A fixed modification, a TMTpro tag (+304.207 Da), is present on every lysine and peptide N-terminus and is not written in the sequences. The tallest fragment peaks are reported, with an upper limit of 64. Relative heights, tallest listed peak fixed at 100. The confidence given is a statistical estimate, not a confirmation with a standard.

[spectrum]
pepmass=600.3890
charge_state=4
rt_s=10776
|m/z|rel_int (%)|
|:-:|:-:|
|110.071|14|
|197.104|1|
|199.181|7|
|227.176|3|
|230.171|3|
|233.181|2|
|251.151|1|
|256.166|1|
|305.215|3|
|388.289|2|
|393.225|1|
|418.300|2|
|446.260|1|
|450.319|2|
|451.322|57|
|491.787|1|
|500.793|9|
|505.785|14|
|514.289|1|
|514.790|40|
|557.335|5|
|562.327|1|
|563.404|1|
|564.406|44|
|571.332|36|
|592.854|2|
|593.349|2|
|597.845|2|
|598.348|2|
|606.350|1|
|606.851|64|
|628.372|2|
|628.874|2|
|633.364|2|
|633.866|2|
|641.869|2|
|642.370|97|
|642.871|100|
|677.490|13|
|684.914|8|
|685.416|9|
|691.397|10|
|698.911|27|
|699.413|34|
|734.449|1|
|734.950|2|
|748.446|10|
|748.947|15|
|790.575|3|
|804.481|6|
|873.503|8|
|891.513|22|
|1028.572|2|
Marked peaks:
y1 +K 451.322
y2 +L 564.406
y3 +L 677.490
y4 +L 790.575
b1 +L 418.300
b4 +TGD 691.397
b5 +L 804.481
b6 +S 891.513
b7 +H 1028.572
b7++ 514.790
b8++ +L 571.332
b9++ +A 606.851
b10++ +A 642.370
b11++ +I 698.911
b12++ +V 748.446
b6-H2O 873.503
b7-H2O++ 505.785
b8-H2O++ 562.327
b9-H2O++ 597.845
b10-H2O++ 633.364
internal-IL-CO 199.181
internal-IL 227.176
internal-HL 251.151
internal-LAA 256.166
internal-HLAA 393.225
imm(H) 110.071
tag ion 305.215
b9-H2O++ isotope 598.348
b10-H2O++ isotope 633.866
b10++ isotope 642.871
b11++ isotope 699.413
b12++ isotope 748.947
Sequence: LTGDLSHLAAIVILLLK (99%)
PTMs: only the fixed ones
Theoretical neutral mass: 2397.5220 Da
Precursor error: +2.0 ppm
Matched intensity: 92%
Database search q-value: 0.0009
From protein: ER lumen protein-retaining receptor 2 (KDELR2, P33947)

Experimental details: The sample was sourced from Homo sapiens. Sample conditions: strain: HEK293T; material: cell lysate; extract: DBIA-labelled cysteine peptides, streptavidin enrichment. Protein cleavage by trypsin. Fragmentation was carried out by HCD, with Orbitrap Eclipse as the instrument.